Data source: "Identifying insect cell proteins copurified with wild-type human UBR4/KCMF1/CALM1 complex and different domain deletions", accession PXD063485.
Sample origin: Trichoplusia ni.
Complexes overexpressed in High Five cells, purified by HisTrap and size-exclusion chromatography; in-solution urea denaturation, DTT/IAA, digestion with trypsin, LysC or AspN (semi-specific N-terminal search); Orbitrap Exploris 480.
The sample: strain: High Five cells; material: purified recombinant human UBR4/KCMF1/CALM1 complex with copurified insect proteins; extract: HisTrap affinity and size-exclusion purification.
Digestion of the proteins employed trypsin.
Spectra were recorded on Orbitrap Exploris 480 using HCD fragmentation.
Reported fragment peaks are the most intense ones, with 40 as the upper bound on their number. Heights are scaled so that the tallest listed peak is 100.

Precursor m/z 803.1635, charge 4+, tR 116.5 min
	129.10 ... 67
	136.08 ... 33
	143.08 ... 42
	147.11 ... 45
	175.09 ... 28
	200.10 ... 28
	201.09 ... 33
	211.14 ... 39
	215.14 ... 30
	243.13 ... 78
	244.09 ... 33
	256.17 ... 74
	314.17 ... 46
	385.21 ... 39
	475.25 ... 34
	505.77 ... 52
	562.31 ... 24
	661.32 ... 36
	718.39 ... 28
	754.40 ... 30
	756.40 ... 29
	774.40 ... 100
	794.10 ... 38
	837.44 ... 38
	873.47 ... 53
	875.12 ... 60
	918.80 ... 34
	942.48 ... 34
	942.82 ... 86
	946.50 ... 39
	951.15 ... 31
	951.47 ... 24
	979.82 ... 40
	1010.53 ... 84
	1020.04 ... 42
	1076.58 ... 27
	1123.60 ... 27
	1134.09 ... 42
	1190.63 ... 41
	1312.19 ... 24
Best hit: AALEAMNELDLFGARGGPSSVIHVLADEAQK - 0.99
Mods: none | Calculated monoisotopic mass: 3208.6187 Da | Precursor mass error: +1.9 ppm | Explained intensity: 82% | Bonds covered: 17 of 30 | From protein: Phosphorylase b kinase regulatory subunit (LOC113507984, A0A7E5X2P8) | Location: 207-237 | Protein's organism: Trichoplusia ni | Neutral mass: 3208.625 Da | Residues the ladder does not order: N7-E8, G13-V21, A26-D27, E28-Q30
Peak assignments:
	129.10 ... 67 "y1-18"
	136.08 ... 33 "n/a"
	143.08 ... 42 "b2"
	147.11 ... 45 "y1"
	175.09 ... 28 "n/a"
	200.10 ... 28 "internal AQ"
	201.09 ... 33 "internal EA"
	211.14 ... 39 "n/a"
	215.14 ... 30 "internal LE-28"
	243.13 ... 78 "internal LE"
	244.09 ... 33 "internal NE"
	256.17 ... 74 "b3"
	314.17 ... 46 "internal ALE"
	385.21 ... 39 "b4"
	475.25 ... 34 "y4"
	505.77 ... 52 "y9^2"
	562.31 ... 24 "y10^2"
	661.32 ... 36 "y6"
	718.39 ... 28 "n/a"
	754.40 ... 30 "n/a"
	756.40 ... 29 "y22^3"
	774.40 ... 100 "y7"
	794.10 ... 38 "y23^3"
	837.44 ... 38 "n/a"
	873.47 ... 53 "y8"
	875.12 ... 60 "y25^3"
	918.80 ... 34 "y26^3"
	942.48 ... 34 "y27^3"
	942.82 ... 86 "y27^3+i"
	946.50 ... 39 "y19^2"
	951.15 ... 31 "n/a"
	951.47 ... 24 "n/a"
	979.82 ... 40 "n/a"
	1010.53 ... 84 "y9"
	1020.04 ... 42 "y20^2"
	1076.58 ... 27 "y21^2"
	1123.60 ... 27 "y10"
	1134.09 ... 42 "y22^2"
	1190.63 ... 41 "y23^2"
	1312.19 ... 24 "n/a"